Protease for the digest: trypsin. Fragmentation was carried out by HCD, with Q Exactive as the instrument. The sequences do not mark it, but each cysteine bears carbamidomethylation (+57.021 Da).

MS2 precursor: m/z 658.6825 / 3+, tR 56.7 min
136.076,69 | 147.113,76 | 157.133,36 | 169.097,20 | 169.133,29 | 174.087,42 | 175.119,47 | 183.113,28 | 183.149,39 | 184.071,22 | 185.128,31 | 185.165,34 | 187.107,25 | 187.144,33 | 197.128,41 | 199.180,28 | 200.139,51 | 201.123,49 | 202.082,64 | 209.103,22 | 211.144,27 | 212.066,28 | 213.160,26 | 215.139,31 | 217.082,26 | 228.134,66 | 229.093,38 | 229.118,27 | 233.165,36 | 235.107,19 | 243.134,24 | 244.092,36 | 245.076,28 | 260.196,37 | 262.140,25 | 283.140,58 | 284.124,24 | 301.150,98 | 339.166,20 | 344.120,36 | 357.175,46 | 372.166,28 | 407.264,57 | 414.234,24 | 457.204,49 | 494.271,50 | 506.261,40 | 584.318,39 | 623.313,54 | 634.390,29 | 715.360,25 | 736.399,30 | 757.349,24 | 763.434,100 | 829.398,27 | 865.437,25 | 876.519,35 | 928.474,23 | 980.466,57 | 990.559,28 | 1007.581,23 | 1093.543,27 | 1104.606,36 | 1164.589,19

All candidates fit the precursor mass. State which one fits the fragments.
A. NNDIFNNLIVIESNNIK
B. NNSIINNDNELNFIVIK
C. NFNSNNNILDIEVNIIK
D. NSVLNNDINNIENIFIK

D, that is, NSVLNNDINNIENIFIK. Ion matches (b and y): 5 for A, 3 for B, 3 for C and 12 for D.

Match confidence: 99%
Fragment annotation: 147.113 y1 | 174.087 a2 | 184.071 b2-18 | 202.082 b2 | 260.196 y2 | 283.140 b3-18 | 284.124 b3-17 | 301.150 b3 | 339.166 internal NIE-18 | 344.120 internal NND | 357.175 internal NIE | 407.264 y3 | 414.234 b4 | 457.204 internal LNND | 634.390 y5 | 757.349 b7 | 763.434 y6 | 876.519 y7 | 990.559 y8 | 1104.606 y9